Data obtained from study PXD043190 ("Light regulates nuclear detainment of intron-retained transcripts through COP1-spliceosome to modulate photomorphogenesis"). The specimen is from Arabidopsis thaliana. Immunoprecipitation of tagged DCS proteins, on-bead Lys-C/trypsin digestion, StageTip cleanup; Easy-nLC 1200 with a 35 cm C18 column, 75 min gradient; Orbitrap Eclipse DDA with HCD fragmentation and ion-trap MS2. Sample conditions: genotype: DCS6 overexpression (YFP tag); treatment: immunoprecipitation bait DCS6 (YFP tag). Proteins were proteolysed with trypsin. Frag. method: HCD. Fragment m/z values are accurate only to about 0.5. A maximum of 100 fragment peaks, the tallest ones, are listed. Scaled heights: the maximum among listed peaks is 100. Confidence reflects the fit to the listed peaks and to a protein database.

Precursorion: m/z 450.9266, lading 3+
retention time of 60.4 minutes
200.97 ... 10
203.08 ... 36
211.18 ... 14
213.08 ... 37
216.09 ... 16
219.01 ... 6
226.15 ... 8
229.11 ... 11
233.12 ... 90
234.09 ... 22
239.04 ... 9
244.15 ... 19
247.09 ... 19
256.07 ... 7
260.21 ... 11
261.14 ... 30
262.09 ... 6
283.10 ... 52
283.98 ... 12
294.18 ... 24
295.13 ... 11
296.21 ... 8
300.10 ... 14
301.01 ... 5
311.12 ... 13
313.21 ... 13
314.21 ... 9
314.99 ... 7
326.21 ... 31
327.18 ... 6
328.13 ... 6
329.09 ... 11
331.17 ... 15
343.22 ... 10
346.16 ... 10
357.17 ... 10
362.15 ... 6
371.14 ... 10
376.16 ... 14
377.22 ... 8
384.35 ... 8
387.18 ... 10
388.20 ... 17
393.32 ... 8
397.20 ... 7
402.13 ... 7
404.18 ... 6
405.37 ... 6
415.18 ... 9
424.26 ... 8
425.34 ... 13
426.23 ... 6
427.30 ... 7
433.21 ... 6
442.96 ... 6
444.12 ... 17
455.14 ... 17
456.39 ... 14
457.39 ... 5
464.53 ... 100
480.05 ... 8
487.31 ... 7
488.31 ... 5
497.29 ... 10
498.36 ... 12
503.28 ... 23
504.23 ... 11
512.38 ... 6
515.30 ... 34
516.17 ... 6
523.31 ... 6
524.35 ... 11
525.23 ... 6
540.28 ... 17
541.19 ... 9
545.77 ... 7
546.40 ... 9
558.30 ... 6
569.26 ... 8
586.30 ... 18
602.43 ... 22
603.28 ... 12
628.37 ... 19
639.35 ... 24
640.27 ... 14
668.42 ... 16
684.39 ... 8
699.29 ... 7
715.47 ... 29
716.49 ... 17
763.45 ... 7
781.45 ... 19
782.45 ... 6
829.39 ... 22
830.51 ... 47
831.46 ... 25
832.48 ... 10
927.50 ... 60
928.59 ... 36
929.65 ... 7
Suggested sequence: IFYPDLVDKIK (99%)
Mods: none
Calculated mass: 1349.7595 Da
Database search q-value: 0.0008
Peptide ends: one end was not made by the enzyme
Order taken from the database: I1-F2, I10-K11
Fragment ions: y2 +IK = 260.21, y3 +K = 388.20, y4 +D = 503.28, y5 +V = 602.43, y6 +L = 715.47, y7 +D = 830.51, y8 +P = 927.50, y8^2+ = 464.53, y9^2+ +Y = 545.77, b2 +IF = 261.14, b3 +Y = 424.26, a2 = 233.12, y6 13C = 716.49, y7 13C = 831.46, y8 13C = 928.59